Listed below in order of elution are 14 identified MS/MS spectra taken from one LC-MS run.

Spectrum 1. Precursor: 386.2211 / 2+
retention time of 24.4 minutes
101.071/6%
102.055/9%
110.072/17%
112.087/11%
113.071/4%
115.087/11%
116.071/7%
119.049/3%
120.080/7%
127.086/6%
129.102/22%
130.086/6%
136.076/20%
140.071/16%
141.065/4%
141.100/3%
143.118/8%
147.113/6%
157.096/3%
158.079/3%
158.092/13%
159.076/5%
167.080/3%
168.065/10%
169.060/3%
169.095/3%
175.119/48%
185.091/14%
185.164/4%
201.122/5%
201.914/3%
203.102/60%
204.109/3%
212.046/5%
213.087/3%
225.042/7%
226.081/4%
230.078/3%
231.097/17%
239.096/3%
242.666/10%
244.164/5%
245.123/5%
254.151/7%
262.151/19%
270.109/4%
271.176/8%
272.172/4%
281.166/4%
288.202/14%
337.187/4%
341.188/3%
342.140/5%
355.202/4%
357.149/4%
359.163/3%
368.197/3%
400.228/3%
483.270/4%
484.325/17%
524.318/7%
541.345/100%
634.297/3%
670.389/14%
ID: TEGPVIR
Confidence: very high, 98%
Could also be: nothing close
Mods: none
Calculated monoisotopic mass: 770.4287 Da
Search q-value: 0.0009
Explained peaks: 175.119 y1, 288.202 y2, 484.325 y4, 242.666 y4++, 541.345 y5, 271.176 y5++, 670.389 y6, 231.097 b2, 158.092 y1-NH3, 524.318 y5-NH3, 213.087 b2-H2O, 270.109 b3-H2O, 203.102 a2, 254.151 internal-GPV, 102.055 E immonium, 112.087 R-NH3 immonium

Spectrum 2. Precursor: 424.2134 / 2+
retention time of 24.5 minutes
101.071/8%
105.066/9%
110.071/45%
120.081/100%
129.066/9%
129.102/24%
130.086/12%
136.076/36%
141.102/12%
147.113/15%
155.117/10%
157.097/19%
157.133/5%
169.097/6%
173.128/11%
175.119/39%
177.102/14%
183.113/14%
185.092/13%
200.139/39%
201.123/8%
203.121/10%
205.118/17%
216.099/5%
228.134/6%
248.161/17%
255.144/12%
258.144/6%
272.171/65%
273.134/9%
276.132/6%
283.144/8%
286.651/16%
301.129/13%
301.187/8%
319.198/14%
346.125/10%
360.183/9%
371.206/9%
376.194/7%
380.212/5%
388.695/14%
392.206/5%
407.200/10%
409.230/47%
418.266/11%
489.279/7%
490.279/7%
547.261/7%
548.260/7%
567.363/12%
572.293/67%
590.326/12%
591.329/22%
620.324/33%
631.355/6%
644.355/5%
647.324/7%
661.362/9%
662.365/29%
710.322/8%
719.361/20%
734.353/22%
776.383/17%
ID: AGFYHPR
Confidence: very high, 99%
Could also be: nothing close
Mods: none
Calculated monoisotopic mass: 846.4137 Da
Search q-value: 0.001
Explained peaks: 175.119 y1, 272.171 y2, 409.230 y3, 572.293 y4, 286.651 y4++, 719.361 y5, 360.183 y5++, 776.383 y6, 388.695 y6++, 129.066 b2, 276.132 b3, 255.144 y2-NH3, 392.206 y3-NH3, 101.071 a2, 273.134 internal-YH-CO, 301.129 internal-YH, 110.071 H immonium, 120.081 F immonium, 136.076 Y immonium

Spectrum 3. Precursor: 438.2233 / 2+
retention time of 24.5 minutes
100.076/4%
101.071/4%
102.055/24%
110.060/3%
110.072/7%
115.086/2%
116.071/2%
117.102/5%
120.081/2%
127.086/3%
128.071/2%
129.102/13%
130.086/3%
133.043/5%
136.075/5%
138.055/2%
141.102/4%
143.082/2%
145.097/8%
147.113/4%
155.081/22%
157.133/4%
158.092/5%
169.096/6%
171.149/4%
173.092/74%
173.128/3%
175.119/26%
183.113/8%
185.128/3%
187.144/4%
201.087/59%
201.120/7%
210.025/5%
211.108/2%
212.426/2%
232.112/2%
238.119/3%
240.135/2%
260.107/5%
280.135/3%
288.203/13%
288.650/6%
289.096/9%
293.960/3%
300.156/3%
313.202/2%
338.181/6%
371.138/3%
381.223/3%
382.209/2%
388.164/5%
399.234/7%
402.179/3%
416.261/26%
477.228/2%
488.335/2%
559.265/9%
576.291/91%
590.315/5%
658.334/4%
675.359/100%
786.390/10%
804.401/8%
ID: AEVC[+57.0215]QLR
Confidence: very high, 99%
Could also be: nothing close
Mods: carbamidomethylation on C4
Calculated monoisotopic mass: 874.4331 Da
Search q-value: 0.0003
Explained peaks: 175.119 y1, 288.203 y2, 416.261 y3, 576.291 y4, 288.650 y4++, 675.359 y5, 338.181 y5++, 804.401 y6, 201.087 b2, 300.156 b3, 158.092 y1-NH3, 399.234 y3-NH3, 559.265 y4-NH3, 280.135 y4-NH3++, 658.334 y5-NH3, 786.390 y6-H2O, 173.092 a2, 232.112 internal-VC[+57.0215]-CO, 260.107 internal-VC[+57.0215], 289.096 internal-C[+57.0215]Q, 388.164 internal-VC[+57.0215]Q, 402.179 internal-C[+57.0215]QL, 101.071 Q immonium, 102.055 E immonium, 133.043 C(cam) immonium

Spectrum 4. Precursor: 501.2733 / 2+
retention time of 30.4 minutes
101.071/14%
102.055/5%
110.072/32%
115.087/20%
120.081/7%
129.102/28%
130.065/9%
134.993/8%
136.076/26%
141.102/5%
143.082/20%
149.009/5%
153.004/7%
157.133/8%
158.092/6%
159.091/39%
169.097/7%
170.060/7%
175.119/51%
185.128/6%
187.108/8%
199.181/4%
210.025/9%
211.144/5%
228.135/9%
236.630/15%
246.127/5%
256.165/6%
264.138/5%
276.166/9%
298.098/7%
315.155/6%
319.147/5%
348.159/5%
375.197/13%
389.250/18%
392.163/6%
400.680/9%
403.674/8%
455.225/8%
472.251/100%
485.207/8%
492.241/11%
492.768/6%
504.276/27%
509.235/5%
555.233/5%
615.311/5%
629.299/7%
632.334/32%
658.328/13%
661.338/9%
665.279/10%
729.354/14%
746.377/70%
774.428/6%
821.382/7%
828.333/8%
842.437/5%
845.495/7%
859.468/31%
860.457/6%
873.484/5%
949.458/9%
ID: AALNQDLTR
Confidence: very high, 99%
Could also be: nothing close
Mods: none
Calculated monoisotopic mass: 1000.5302 Da
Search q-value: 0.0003
Explained peaks: 175.119 y1, 276.166 y2, 389.250 y3, 504.276 y4, 632.334 y5, 746.377 y6, 859.468 y7, 143.082 b2, 256.165 b3, 158.092 y1-NH3, 615.311 y5-NH3, 729.354 y6-NH3, 842.437 y7-NH3, 115.087 a2, 101.071 Q immonium
Probably mixed in: EKC[+57.0215]HQYWPAER (3+, m/z 501.90): 375.197 y3, 472.251 y4, 555.233 b4, 658.328 y5, 949.458 y7

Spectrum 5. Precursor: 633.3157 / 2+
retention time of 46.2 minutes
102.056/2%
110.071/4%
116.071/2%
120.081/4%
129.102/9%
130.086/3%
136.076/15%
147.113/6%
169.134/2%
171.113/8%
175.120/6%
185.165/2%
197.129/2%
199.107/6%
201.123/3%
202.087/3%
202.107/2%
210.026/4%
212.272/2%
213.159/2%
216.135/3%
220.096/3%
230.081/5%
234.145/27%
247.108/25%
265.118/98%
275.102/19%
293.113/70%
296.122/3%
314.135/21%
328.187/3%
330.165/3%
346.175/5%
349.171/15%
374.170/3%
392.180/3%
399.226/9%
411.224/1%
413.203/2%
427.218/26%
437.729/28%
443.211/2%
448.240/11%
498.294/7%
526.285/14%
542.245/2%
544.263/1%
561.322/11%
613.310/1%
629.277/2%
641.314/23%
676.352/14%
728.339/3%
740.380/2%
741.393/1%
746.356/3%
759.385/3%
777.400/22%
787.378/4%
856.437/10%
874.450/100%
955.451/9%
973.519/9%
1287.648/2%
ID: EYVPTDLVDSK
Confidence: very high, 99%
Could also be: nothing close
Mods: none
Calculated monoisotopic mass: 1264.6187 Da
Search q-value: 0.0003
Explained peaks: 147.113 y1, 234.145 y2, 349.171 y3, 448.240 y4, 561.322 y5, 676.352 y6, 777.400 y7, 874.450 y8, 437.729 y8++, 973.519 y9, 293.113 b2, 392.180 b3, 129.102 y1-H2O, 130.086 y1-NH3, 216.135 y2-H2O, 330.165 y6-NH3++, 759.385 y7-H2O, 856.437 y8-H2O, 275.102 b2-H2O, 374.170 b3-H2O, 102.056 a1, 265.118 a2, 169.134 internal-VP-CO, 171.113 internal-PT-CO, 185.165 internal-LV-CO, 197.129 internal-VP, 199.107 internal-PT, 213.159 internal-LV, 296.122 internal-PTD-H2O, 314.135 internal-PTD, 328.187 internal-DLV, 413.203 internal-VPTD, 427.218 internal-PTDL, 443.211 internal-DLVD, 526.285 internal-PTDLV, 641.314 internal-PTDLVD, 136.076 Y immonium

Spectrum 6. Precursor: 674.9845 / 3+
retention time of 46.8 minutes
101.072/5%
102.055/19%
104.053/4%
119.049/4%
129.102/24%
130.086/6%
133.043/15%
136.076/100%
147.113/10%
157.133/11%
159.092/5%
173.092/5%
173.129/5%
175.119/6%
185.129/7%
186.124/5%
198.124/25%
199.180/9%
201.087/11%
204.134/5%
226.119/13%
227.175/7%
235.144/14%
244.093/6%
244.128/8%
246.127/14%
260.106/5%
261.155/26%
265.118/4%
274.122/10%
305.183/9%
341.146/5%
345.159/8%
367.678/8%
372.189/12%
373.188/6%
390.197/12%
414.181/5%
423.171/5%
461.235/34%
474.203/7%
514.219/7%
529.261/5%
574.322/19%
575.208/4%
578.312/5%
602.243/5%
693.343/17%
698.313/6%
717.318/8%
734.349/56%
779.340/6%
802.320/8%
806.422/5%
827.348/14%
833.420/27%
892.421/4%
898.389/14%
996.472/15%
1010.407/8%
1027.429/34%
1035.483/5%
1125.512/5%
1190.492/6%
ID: ALDQTPGSSMDNLDSSVTGK
Confidence: high, 90%
Could also be: nothing close
Mods: none
Calculated monoisotopic mass: 2021.9212 Da
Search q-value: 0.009
Explained peaks: 147.113 y1, 204.134 y2, 305.183 y3, 578.312 y6, 693.343 y7, 806.422 y8, 1035.483 y10, 185.129 b2, 529.261 b5, 129.102 y1-H2O, 130.086 y1-NH3, 186.124 y2-H2O, 157.133 a2, 101.072 Q immonium, 104.053 M immonium

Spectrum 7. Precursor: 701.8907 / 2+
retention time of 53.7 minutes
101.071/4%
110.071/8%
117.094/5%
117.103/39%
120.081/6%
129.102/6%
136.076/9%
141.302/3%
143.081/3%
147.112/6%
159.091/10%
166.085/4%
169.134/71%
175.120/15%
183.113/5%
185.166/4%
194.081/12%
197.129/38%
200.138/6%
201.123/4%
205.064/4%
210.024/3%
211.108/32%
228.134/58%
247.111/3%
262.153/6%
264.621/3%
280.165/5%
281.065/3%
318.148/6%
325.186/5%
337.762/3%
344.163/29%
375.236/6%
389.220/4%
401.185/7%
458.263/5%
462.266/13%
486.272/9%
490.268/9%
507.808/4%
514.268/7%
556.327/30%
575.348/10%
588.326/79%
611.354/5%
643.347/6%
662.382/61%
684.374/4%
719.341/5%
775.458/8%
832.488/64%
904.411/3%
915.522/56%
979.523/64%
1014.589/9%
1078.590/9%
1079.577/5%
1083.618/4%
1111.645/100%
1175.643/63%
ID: VQPVM[+15.9949]GISLSLSR
Confidence: very high, 99%
Could also be: nothing close
Mods: oxidation on M5
Calculated monoisotopic mass: 1401.7650 Da
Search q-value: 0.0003
Explained peaks: 175.120 y1, 262.153 y2, 375.236 y3, 462.266 y4, 575.348 y5, 662.382 y6, 832.488 y8, 979.523 y9, 490.268 y9++, 1078.590 y10, 1175.643 y11, 588.326 y11++, 228.134 b2, 325.186 b3, 915.522 y9-CH4SO, 458.263 y9-CH4SO++, 1014.589 y10-CH4SO, 1111.645 y11-CH4SO, 556.327 y11-CH4SO++, 643.347 y12-H2O++, 211.108 b2-NH3, 200.138 a2, 169.134 internal-PV-CO, 183.113 internal-IS-H2O, 197.129 internal-PV, 201.123 internal-IS, 205.064 internal-M[+15.9949]G, 247.111 internal-VM[+15.9949], 318.148 internal-M[+15.9949]GI, 344.163 internal-PVM[+15.9949], 401.185 internal-PVM[+15.9949]G, 514.268 internal-PVM[+15.9949]GI, 101.071 Q immonium

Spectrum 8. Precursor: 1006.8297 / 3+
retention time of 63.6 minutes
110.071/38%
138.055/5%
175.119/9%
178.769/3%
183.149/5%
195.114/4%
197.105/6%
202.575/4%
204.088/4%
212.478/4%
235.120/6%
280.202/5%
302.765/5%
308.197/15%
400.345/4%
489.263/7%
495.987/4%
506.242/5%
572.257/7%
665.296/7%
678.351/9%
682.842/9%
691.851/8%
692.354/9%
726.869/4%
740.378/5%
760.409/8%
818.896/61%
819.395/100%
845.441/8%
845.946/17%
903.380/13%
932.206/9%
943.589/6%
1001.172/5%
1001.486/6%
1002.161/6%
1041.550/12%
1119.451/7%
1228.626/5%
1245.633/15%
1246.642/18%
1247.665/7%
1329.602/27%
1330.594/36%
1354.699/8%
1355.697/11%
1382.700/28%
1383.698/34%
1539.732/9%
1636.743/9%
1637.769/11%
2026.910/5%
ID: RINFQTPGMLSHPPIPITDMAEHMER
Confidence: high, 90%
Could also be: nothing close
Mods: none
Calculated monoisotopic mass: 3017.4674 Da
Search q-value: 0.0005
Explained peaks: 175.119 y1, 572.257 y4, 903.380 y7, 1119.451 y9, 1329.602 y11, 665.296 y11++, 1539.732 y13, 818.896 y14++, 760.409 b6, 1245.633 b11, 1382.700 b12, 691.851 b12++, 740.378 b13++, 845.441 b15++, 1228.626 b11-NH3, 682.842 b12-H2O++, 1354.699 a12, 308.197 internal-PPI, 110.071 H immonium, 692.354 b12++ iso1, 819.395 y14++ iso1, 1246.642 b11 iso1, 1330.594 y11 iso1, 1355.697 a12 iso1, 1383.698 b12 iso1

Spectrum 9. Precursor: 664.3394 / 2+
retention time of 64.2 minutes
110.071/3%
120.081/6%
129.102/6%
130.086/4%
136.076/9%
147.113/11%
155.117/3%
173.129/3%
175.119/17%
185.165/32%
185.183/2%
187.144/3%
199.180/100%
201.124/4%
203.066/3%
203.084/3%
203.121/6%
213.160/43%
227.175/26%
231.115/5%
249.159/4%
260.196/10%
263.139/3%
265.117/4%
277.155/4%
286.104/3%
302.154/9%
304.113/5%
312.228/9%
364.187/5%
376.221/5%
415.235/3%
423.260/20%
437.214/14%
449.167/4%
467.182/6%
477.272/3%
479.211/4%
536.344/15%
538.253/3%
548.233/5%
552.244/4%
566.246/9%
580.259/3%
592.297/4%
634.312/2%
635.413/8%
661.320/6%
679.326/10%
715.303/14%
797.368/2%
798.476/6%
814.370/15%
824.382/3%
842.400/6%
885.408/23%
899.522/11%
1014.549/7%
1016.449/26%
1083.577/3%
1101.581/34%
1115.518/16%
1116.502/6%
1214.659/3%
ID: VLVMAVYDFDR
Confidence: very high, 99%
Could also be: nothing close
Mods: none
Calculated monoisotopic mass: 1326.6642 Da
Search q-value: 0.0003
Explained peaks: 175.119 y1, 437.214 y3, 552.244 y4, 715.303 y5, 814.370 y6, 885.408 y7, 1016.449 y8, 1115.518 y9, 213.160 b2, 312.228 b3, 185.165 a2, 302.154 internal-VMA, 415.235 internal-LVMA, 120.081 F immonium, 136.076 Y immonium
Probably mixed in: LLSDTYVLYLK (2+, m/z 664.38): 147.113 y1, 227.175 b2, 260.196 y2, 423.260 y3, 536.344 y4, 635.413 y5, 798.476 y6, 899.522 y7, 1014.549 y8, 1101.581 y9, 1214.659 y10

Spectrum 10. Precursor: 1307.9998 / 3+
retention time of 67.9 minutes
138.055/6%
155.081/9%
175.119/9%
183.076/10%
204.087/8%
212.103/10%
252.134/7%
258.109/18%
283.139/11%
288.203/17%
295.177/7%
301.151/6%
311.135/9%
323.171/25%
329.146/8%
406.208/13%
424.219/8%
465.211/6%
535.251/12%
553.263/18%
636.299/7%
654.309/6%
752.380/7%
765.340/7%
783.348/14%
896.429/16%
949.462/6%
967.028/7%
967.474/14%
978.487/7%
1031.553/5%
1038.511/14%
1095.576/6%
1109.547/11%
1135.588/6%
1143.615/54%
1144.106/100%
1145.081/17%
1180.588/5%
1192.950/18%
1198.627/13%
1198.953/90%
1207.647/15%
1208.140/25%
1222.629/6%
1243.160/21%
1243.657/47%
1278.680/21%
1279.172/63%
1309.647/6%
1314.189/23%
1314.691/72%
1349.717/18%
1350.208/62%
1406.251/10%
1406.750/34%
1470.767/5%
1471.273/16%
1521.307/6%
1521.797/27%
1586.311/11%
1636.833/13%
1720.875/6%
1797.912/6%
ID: EAGAPGPATETELAAAAQPGAETALTLQGLRPETAYELR
Confidence: high, 90%
Could also be: nothing close
Mods: none
Calculated monoisotopic mass: 3920.9756 Da
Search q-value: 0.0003
Explained peaks: 175.119 y1, 288.203 y2, 752.380 y6, 978.487 y8, 1143.615 y21++, 1207.647 y22++, 1243.160 y23++, 1278.680 y24++, 1314.189 y25++, 1349.717 y26++, 1406.251 y27++, 1470.767 y28++, 258.109 b3, 329.146 b4, 1521.307 b32++, 1198.627 y22-H2O++, 183.076 b2-H2O, 311.135 b4-H2O, 465.211 b6-H2O, 301.151 a4, 252.134 internal-PGP, 283.139 internal-QPG, 323.171 internal-APGP, 424.219 internal-PGPAT, 553.263 internal-PGPATE, 1208.140 y22++ iso1, 1243.657 y23++ iso1, 1279.172 y24++ iso1, 1471.273 y28++ iso1

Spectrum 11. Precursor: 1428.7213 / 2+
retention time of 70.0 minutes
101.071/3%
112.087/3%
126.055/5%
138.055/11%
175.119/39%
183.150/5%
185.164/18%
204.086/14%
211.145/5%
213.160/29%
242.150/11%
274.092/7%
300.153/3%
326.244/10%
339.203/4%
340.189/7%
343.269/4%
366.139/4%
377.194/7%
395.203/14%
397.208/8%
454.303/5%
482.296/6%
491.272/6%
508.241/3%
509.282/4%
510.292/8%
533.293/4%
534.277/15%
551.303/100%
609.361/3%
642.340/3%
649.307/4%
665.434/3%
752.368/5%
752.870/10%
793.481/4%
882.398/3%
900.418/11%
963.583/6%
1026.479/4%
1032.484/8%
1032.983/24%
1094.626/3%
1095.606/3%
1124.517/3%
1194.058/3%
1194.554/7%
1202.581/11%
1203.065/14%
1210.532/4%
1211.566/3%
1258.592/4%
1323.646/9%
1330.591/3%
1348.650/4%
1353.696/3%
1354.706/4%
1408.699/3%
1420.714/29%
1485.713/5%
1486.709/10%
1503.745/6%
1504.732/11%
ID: VILQPLEGIMGSDYINANYVDGYRR
Confidence: high, 90%
Could also be: nothing close
Mods: none
Calculated monoisotopic mass: 2855.4276 Da
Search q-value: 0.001
Explained peaks: 175.119 y1, 551.303 y4, 1503.745 y12, 752.368 y12++, 1032.484 y18++, 213.160 b2, 326.244 b3, 454.303 b4, 793.481 b7, 963.583 b9, 1094.626 b10, 1353.696 b13, 533.293 y4-H2O, 534.277 y4-NH3, 649.307 y5-NH3, 1323.646 y11-NH3, 1485.713 y12-H2O, 1486.709 y12-NH3, 185.164 a2, 183.150 internal-PL-CO, 211.145 internal-PL, 242.150 internal-LQ, 300.153 internal-LEG, 339.203 internal-LQP, 340.189 internal-PLE, 377.194 internal-GYR, 397.208 internal-PLEG, 510.292 internal-PLEGI, 101.071 Q immonium, 112.087 R-NH3 immonium, 1354.706 b13 iso1

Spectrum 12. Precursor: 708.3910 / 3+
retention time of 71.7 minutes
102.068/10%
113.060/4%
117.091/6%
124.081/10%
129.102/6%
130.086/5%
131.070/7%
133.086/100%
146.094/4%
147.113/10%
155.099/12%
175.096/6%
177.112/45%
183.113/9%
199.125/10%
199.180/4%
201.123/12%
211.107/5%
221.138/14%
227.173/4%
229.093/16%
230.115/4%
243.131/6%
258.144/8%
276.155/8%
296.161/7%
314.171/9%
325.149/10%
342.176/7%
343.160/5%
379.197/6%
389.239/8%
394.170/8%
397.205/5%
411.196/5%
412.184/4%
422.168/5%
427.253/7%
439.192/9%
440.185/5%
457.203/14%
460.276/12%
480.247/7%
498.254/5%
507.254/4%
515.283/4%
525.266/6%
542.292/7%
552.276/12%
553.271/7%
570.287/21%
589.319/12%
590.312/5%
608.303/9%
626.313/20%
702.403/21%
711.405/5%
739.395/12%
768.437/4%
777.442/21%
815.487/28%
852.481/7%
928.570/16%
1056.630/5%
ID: EVNNIPPTTTQILLEALEK
Confidence: very high, 99%
Could also be: nothing close
Mods: none
Calculated monoisotopic mass: 2122.1522 Da
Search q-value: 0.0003
Explained peaks: 147.113 y1, 276.155 y2, 389.239 y3, 460.276 y4, 589.319 y5, 702.403 y6, 815.487 y7, 928.570 y8, 1056.630 y9, 777.442 y14++, 343.160 b3, 457.203 b4, 570.287 b5, 129.102 y1-H2O, 130.086 y1-NH3, 258.144 y2-H2O, 768.437 y14-H2O++, 211.107 b2-H2O, 325.149 b3-H2O, 439.192 b4-H2O, 552.276 b5-H2O, 201.123 a2, 542.292 a5, 296.161 internal-PPT, 314.171 internal-LEA, 342.176 internal-NNI, 397.205 internal-PPTT, 427.253 internal-LLEA, 498.254 internal-PPTTT, 626.313 internal-PPTTTQ

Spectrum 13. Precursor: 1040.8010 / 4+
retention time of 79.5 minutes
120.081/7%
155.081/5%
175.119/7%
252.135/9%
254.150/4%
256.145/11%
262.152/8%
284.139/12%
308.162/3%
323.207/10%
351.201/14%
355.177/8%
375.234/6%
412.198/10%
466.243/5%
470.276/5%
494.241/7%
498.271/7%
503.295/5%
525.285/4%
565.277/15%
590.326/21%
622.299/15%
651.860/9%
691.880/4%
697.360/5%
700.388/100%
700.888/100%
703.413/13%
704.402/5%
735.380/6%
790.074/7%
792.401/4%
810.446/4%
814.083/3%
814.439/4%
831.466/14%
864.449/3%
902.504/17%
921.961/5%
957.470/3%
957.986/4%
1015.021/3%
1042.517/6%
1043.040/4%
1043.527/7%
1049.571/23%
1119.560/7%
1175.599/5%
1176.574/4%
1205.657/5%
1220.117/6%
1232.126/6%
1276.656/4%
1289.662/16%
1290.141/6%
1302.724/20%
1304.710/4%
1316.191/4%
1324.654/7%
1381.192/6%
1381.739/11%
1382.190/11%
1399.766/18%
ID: [-17.0265]-QVPWAGIGSMPALHTLNLDHNLIDALPPGVFAQLSQLSR
Confidence: very high, 99%
Could also be: nothing close
Mods: cyclisation to pyroglutamate on the N-terminus
Calculated monoisotopic mass: 4159.1677 Da
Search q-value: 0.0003
Explained peaks: 175.119 y1, 262.152 y2, 375.234 y3, 503.295 y4, 590.326 y5, 703.413 y6, 831.466 y7, 902.504 y8, 1049.571 y9, 525.285 y9++, 1205.657 y11, 1302.724 y12, 651.860 y12++, 1399.766 y13, 700.388 y13++, 1316.191 y24++, 308.162 b3, 494.241 b4, 565.277 b5, 622.299 b6, 735.380 b7, 792.401 b8, 1324.654 b25++, 1381.192 b26++, 814.439 y7-NH3, 1381.739 y13-H2O, 691.880 y13-NH3++, 466.243 a4, 155.081 internal-PG, 252.135 internal-PPG, 254.150 internal-PGV, 256.145 internal-PW-CO, 284.139 internal-PW, 351.201 internal-PPGV, 355.177 internal-PWA, 412.198 internal-PWAG, 498.271 internal-PPGVF, 120.081 F immonium, 700.888 y13++ iso1

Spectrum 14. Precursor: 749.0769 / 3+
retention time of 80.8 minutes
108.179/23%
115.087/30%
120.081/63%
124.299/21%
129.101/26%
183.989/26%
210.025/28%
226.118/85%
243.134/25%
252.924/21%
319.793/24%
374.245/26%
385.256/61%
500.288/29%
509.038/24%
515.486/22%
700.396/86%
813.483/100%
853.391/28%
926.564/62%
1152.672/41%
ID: ELDFLSFLEPQIISIDLPR
Confidence: high, 90%
Could also be: nothing close
Mods: none
Calculated monoisotopic mass: 2244.2042 Da
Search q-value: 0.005
From protein: Reelin (Reln, P58751)
Explained peaks: 385.256 y3, 500.288 y4, 700.396 y6, 813.483 y7, 926.564 y8, 243.134 b2, 226.118 internal-PQ, 120.081 F immonium

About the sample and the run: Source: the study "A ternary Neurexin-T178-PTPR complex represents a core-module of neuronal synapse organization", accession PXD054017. Organisms in this study: Mus musculus and Rattus norvegicus. The protease here was trypsin.